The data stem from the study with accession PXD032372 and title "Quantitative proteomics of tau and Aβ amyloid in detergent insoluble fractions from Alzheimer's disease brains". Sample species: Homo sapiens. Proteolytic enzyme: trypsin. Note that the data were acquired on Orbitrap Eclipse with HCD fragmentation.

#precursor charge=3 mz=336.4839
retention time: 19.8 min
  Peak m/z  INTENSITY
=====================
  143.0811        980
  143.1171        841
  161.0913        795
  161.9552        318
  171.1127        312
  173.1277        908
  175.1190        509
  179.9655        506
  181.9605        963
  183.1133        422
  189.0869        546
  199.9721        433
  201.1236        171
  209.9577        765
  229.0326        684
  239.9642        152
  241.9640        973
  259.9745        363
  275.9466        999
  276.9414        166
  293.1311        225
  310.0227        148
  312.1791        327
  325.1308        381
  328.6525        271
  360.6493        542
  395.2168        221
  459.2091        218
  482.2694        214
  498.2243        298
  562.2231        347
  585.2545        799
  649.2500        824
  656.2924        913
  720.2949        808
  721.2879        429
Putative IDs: {"STVASCM(ox)HR": "99%"}
Molecular formula: C38H66N14O14S2
Calculated monoisotopic mass: 1006.4324 Da
Mass error: -2.5 ppm
Cleavages seen: 7 of 8
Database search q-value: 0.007
Source protein: Calcium/calmodulin-dependent protein kinase type II subunit alpha (CAMK2A, Q9UQM7)
Species: Homo sapiens
Order taken from the database: S1-T2
Interpreted peaks: 175.1190 is y1 +R; 312.1791 is y2 +H; 459.2091 is y3 +M(ox); 562.2231 is y4 +C; 649.2500 is y5 +S; 325.1308 is y5 2+; 720.2949 is y6 +A; 360.6493 is y6 2+; 189.0869 is b2 +ST; 395.2168 is y3-CH4SO; 498.2243 is y4-CH4SO; 585.2545 is y5-CH4SO; 293.1311 is y5-CH4SO 2+; 656.2924 is y6-CH4SO; 328.6525 is y6-CH4SO 2+; 161.0913 is a2